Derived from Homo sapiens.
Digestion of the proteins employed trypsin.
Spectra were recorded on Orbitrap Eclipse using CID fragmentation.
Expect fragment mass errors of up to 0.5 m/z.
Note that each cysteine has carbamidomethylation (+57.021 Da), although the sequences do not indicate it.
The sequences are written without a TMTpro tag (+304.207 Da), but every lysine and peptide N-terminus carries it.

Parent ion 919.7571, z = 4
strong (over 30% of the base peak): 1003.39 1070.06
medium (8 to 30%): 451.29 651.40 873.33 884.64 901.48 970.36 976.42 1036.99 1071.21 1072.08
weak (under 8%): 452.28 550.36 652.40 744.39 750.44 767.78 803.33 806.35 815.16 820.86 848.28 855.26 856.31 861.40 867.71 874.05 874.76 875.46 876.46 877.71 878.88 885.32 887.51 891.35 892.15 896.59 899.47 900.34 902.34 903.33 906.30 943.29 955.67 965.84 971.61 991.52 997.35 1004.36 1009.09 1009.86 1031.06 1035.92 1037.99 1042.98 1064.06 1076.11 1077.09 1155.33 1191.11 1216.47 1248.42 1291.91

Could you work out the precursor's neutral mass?
3674.999 Da, calculated as (m/z − 1.00728) × 4.

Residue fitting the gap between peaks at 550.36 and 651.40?
The interval measures 101.04 and matches threonine (T), residue mass 101.05.

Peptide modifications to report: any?
None.

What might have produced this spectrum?
AQGPAASAEEPKPVEAPAANSDQTVTVK
Certainty: near certain
Runners-up: none close

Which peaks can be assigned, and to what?
* 451.29 = y_1
* 452.28 = y_1 13C
* 550.36 = y_2
* 651.40 = y_3
* 652.40 = y_3 13C
* 750.44 = y_4
* 873.33 = b_12^2+
* 887.51 = b_7
* 1216.47 = b_10